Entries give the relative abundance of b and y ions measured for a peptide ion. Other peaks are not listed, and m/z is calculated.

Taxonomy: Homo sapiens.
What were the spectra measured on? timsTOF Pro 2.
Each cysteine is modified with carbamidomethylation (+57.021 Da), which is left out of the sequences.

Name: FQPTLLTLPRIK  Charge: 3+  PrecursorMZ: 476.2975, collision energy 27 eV
513.351 | 76.2 (y4)
576.379 | 81.0 (y10^2+)
626.435 | 56.0 (y5)
700.403 | 100.0 (b6)
727.482 | 89.3 (y6)
840.567 | 61.9 (y7)
953.651 | 61.9 (y8)
1054.698 | 11.9 (y9)

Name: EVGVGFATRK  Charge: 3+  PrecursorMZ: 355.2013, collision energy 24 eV
303.214 | 5.7 (y2)
311.687 | 14.5 (y5^2+)
340.198 | 21.7 (y6^2+)
389.732 | 7.1 (y7^2+)
404.262 | 24.4 (y3)
418.243 | 20.4 (y8^2+)
459.246 | 7.8 (b9^2+)
475.299 | 73.0 (y4)
622.367 | 15.2 (y5)
679.389 | 100.0 (y6)
778.457 | 3.8 (y7)
835.478 | 1.6 (y8)

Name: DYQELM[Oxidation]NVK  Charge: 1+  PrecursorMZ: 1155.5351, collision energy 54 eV
360.224 | 100.0 (y3)
536.199 | 88.7 (b4)
620.344 | 59.8 (y5)
649.283 | 69.1 (b5)
749.386 | 51.6 (y6)
796.318 | 29.9 (b6)
910.361 | 29.9 (b7)
1009.430 | 77.3 (b8)
1040.508 | 38.1 (y8)